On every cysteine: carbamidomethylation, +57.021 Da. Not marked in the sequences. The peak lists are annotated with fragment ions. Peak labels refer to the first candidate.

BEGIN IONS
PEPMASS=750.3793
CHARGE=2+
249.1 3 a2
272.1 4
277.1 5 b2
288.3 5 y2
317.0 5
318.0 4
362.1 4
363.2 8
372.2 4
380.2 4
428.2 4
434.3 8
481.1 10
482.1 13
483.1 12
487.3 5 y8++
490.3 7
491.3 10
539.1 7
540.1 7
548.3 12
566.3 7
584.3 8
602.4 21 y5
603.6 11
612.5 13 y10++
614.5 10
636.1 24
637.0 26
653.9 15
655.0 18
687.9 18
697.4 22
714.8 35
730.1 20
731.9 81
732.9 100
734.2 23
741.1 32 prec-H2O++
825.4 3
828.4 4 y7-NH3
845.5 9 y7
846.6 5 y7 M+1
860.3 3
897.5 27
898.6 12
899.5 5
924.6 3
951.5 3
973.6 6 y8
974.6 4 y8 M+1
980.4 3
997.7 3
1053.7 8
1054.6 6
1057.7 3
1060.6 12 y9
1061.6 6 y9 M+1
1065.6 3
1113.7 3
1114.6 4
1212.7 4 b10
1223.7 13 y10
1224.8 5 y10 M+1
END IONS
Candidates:
1. LYYSQDQSNIIR (secure)
Modifications: none; Mass error: +1.6 ppm; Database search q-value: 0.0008; Protein: Chromatin structure-remodeling complex subunit RSC1 (RSC1, P53236); Residues: 316-327; Taxon: Saccharomyces cerevisiae; Residues the ladder does not order: L1-Y2, D6-Q7, S8-I10, I11-R12

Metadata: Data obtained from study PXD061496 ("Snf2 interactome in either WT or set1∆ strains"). The sample was sourced from Saccharomyces cerevisiae. The sample: material: Snf2-GFP affinity purification; extract: GFP nanobody pull-down, in-gel trypsin digest. The peptides result from digestion with trypsin. The instrument in this experiment was Orbitrap Fusion. Expect fragment mass errors of up to 0.5 m/z.